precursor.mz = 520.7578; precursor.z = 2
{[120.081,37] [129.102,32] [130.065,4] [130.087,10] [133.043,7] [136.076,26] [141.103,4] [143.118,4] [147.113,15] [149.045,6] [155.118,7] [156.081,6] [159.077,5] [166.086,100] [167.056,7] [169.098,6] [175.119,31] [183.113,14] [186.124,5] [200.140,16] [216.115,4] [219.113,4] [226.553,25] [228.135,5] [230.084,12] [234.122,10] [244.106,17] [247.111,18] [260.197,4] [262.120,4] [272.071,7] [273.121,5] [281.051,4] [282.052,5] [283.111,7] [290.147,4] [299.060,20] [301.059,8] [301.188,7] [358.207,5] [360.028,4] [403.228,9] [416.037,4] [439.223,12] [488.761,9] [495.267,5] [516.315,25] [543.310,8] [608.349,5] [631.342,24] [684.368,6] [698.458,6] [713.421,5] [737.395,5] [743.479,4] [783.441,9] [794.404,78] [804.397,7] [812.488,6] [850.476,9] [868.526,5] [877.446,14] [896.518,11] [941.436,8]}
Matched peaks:
- immonium Y, 136.076
- y1, 175.119
- b2-64, 183.113
- a2, 219.113
- b2, 247.111
- y2-17, 273.121
- y2, 290.147
- y3, 403.228
- precursor-64(2+), 488.761
- y4, 516.315
- y5, 631.342
- y6, 794.404
- y7-64, 877.446
- y7, 941.436
Candidate peptides:
- VM(+15.99)YDILDR	0.99
PTMs: oxidation on M2; Molecular formula: C45H73N11O15S; Calculated mass: 1039.5008 Da; Precursor error: +0.2 ppm; Intensity explained: 34%; Backbone bonds with an ion: 7 of 7; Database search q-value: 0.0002; Organism: Fervidobacterium pennivorans; Observed mass: 1039.501 Da

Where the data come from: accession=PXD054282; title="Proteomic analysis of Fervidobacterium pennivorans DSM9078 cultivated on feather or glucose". The sample under study is from Fervidobacterium pennivorans DSM 9078. Sample conditions: strain: DSM 9078; genome: CP003260. Proteins were proteolysed with trypsin. Spectra were acquired on Orbitrap Exploris 480.